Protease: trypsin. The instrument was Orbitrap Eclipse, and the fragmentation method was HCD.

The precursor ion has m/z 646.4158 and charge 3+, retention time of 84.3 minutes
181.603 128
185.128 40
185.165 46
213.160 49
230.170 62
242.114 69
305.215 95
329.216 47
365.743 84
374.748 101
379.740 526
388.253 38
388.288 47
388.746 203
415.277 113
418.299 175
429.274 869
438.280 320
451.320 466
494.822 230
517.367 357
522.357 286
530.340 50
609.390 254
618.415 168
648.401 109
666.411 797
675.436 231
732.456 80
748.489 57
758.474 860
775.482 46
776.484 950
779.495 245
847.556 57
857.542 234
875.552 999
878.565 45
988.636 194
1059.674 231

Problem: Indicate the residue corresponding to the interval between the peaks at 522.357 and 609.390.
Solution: Observed 87.033, residue mass 87.032, matched to serine (S).

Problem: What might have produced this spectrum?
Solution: [+304.2071]-LVTGTVLAVLGSAK[+304.2071] 0.99

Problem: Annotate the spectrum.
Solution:
y1	451.320
y2	522.357
y3	609.390
y4	666.411
y5	779.495
y6	878.565
b1	418.299
b2	517.367
b3	618.415
b4	675.436
b5	776.484
b6	875.552
b7	988.636
b8	1059.674
y4-H2O	648.401
b5-H2O	758.474
b6-H2O	857.542
a5	748.489
a6	847.556
int LA	185.128
int VL-CO	185.165
int VL	213.160
intact tag	305.215

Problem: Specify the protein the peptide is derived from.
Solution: DNA polymerase delta subunit 2 (Pold2, O35654), residues 153 to 166.

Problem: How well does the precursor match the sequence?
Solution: Against the calculated m/z of 646.4145, the error is +1.9 ppm.

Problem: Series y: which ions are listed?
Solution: y1, y2, y3, y4, y5 and y6.